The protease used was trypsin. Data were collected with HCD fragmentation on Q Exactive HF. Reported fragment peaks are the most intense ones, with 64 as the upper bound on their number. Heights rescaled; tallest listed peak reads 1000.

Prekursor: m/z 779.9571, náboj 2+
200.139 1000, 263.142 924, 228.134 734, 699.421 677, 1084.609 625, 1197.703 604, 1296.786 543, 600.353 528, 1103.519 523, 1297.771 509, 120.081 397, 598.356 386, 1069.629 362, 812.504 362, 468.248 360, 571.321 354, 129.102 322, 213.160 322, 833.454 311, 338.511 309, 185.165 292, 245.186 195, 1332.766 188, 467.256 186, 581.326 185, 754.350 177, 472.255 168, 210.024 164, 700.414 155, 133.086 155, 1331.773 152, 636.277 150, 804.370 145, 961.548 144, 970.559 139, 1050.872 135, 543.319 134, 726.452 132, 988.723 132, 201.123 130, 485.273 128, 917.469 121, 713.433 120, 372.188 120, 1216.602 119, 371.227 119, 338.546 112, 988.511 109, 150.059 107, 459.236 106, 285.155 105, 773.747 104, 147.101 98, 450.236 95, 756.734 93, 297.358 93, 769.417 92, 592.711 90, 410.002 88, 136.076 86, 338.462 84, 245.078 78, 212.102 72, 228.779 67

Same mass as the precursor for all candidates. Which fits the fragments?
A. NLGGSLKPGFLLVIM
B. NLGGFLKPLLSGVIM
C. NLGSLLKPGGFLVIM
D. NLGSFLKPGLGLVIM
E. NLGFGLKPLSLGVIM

Select C (NLGSLLKPGGFLVIM). Count the b and y ions that match: 8 for A, 7 for B, 14 for C, 9 for D and 7 for E.

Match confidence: 99%
Labelled peaks: y1 (150.059); y2 (263.142); y8 (833.454); y9 (961.548); y13 (1331.773); b2 (228.134); b3 (285.155); b4 (372.188); b5 (485.273); b6 (598.356); b7 (726.452); b11 (1084.609); b12 (1197.703); b13 (1296.786); b5-H2O (467.256); b5-NH3 (468.248); b6-NH3 (581.326); a2 (200.139); int. LV-CO (185.165); int. SL (201.123); int. PGG (212.102); int. LV (213.160); int. LGSL (371.227); int. PGGFL (472.255); int. PGGFLV (571.321); imm F (120.081); y13 isotope (1332.766)